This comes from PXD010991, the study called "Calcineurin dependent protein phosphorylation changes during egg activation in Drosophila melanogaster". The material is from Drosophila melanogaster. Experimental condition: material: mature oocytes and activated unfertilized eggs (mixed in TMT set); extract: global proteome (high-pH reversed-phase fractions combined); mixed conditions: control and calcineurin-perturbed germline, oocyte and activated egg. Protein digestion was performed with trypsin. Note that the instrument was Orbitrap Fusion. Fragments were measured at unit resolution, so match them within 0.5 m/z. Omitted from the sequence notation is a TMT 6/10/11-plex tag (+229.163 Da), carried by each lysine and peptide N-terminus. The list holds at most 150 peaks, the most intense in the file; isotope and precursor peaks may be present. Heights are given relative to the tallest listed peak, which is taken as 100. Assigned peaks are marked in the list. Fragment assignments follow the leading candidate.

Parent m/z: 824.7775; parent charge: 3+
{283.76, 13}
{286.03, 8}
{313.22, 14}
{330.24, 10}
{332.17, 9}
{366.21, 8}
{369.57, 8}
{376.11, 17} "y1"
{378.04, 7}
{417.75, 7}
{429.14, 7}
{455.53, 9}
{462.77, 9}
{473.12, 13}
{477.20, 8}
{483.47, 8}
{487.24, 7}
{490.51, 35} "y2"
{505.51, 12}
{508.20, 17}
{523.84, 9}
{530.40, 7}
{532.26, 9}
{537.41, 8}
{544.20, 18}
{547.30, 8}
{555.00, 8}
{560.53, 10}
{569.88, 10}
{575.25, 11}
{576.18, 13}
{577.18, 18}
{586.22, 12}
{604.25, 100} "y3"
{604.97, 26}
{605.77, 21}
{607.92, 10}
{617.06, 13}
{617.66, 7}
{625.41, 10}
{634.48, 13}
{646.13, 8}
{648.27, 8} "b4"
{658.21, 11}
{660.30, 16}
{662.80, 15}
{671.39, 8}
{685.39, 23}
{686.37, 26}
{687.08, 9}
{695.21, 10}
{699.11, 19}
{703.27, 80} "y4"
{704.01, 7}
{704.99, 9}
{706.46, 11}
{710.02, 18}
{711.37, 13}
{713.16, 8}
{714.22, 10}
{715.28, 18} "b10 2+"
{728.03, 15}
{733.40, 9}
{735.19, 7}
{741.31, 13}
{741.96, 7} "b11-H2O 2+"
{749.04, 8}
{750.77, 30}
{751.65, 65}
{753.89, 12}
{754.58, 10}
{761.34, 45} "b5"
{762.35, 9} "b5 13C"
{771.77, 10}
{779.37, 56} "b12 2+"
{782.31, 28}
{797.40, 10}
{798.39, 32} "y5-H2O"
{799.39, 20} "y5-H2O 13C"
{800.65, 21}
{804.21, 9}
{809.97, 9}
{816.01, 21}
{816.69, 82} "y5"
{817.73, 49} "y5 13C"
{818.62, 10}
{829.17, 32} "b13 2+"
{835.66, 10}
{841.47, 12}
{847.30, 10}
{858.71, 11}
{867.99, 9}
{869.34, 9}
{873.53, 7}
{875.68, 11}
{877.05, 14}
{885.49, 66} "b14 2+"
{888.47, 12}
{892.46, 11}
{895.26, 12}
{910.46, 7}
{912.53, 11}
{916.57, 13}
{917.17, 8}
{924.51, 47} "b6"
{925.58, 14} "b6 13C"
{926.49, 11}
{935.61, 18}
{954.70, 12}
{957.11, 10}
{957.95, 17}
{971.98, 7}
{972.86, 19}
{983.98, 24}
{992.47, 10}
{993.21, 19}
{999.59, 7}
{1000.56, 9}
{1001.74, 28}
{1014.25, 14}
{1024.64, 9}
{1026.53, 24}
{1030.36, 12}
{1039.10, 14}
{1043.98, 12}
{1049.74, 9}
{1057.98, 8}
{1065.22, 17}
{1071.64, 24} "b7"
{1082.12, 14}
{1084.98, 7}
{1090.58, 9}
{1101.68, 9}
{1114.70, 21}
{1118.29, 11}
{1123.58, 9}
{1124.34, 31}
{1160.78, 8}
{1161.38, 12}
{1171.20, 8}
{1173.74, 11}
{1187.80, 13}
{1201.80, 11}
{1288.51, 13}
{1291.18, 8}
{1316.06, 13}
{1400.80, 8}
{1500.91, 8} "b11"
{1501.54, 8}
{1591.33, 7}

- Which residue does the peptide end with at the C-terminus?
  K = lysine.

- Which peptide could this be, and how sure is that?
  DGVFIYFEDNAGVIVNNK
Assignment confidence: 99%